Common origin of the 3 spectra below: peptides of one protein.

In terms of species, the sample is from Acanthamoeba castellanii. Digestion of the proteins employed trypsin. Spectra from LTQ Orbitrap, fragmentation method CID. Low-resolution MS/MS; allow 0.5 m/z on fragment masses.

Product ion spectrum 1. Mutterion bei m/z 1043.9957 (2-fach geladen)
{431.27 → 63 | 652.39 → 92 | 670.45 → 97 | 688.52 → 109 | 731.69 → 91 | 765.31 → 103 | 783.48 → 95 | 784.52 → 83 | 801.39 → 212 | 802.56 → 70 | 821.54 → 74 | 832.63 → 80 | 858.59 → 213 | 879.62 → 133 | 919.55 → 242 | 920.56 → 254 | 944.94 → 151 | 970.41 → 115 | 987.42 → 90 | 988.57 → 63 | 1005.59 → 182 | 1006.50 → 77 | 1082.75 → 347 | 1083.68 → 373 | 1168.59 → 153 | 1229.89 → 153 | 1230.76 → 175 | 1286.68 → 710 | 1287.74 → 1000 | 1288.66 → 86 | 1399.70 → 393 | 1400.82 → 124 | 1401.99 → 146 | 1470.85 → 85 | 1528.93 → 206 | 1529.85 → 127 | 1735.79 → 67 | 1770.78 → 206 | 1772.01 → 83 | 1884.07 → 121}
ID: AEETEGALGFYSTDGELLGK
Conf.: confident
Close rivals: none
Peak labels:
  1286.68 y12
  1399.70 y13
  1082.75 y10
  919.55 y9
  858.59 b9
  801.39 b8
  1528.93 b15
  1770.78 b17
  1005.59 b10
  1168.59 b11
  1229.89 y11
  879.62 y17(2+)
  1529.85 b15 M+1
  1400.82 y13 M+1
  1884.07 b18
  688.52 b7
  670.45 b7-H2O
  783.48 b8-H2O
  731.69 y7
  987.42 b10-H2O
  1470.85 y14
  832.63 y8
  1006.50 b10 M+1
  802.56 b8 M+1
  988.57 b10-H2O M+1
  431.27 b4

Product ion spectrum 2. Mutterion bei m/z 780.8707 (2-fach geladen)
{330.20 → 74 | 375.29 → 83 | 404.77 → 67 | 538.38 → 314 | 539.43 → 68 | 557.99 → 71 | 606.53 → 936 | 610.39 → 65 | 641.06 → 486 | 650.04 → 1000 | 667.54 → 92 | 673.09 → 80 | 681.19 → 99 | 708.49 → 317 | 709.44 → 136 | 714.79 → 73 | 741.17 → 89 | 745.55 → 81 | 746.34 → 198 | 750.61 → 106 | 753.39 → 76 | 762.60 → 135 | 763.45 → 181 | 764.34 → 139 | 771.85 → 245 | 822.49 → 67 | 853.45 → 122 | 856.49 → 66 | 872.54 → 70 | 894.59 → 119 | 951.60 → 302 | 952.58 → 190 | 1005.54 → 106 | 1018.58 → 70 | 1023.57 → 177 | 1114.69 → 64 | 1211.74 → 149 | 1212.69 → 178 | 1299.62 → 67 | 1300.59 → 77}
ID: FDSPYGDAGLYLSR
Conf.: confident
Close rivals: none
Peak labels:
  650.04 y12(2+)
  606.53 y11(2+)
  641.06 y12-H2O(2+)
  708.49 y6
  538.38 y4
  951.60 y9
  771.85 precursor-H2O(2+)
  952.58 y9 M+1
  1023.57 b10
  1211.74 y11
  709.44 y6 M+1
  762.60 y7-NH3
  853.45 b8
  894.59 y8
  1005.54 b10-H2O
  667.54 b6
  375.29 y3
  557.99 y10(2+)
  539.43 y4 M+1
  1299.62 b12
  610.39 b5
  1114.69 y10

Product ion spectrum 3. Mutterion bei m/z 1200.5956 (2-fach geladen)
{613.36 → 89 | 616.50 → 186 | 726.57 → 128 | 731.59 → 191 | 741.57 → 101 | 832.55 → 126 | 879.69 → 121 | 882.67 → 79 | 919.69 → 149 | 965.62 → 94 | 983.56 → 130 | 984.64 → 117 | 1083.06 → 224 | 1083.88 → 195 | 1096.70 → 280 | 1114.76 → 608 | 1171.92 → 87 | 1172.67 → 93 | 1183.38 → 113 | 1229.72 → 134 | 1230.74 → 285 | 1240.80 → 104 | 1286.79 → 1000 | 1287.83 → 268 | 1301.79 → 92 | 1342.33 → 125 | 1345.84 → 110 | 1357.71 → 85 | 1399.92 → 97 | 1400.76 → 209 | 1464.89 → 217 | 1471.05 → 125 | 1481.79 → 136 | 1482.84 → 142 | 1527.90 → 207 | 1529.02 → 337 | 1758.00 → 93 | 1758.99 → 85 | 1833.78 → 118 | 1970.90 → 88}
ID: VLTAEETEGALGFYSTDGELLGK
Conf.: confident
Close rivals: none
Peak labels:
  1286.79 y12
  1114.76 b11
  1096.70 b11-H2O
  1287.83 y12 M+1
  1527.90 y15
  731.59 y7
  616.50 y6
  919.69 y9
  1482.84 b14 M+1
  1481.79 b14
  1229.72 y11
  983.56 b10-H2O
  726.57 b7-H2O
  832.55 y8
  1471.05 y14
  879.69 y17(2+)
  1399.92 y13
  1758.00 y17
  1970.90 b19
  1758.99 y17 M+1

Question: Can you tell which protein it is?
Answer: Leucine-binding protein domain-containing protein (ACA1_279470, L8H749).

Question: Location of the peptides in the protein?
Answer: VLTAEETEGALGFYSTDGELLGK (30-52), AEETEGALGFYSTDGELLGK (33-52), FDSPYGDAGLYLSR (81-94).

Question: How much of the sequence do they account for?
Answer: 37 of 586 residues; coverage 6%.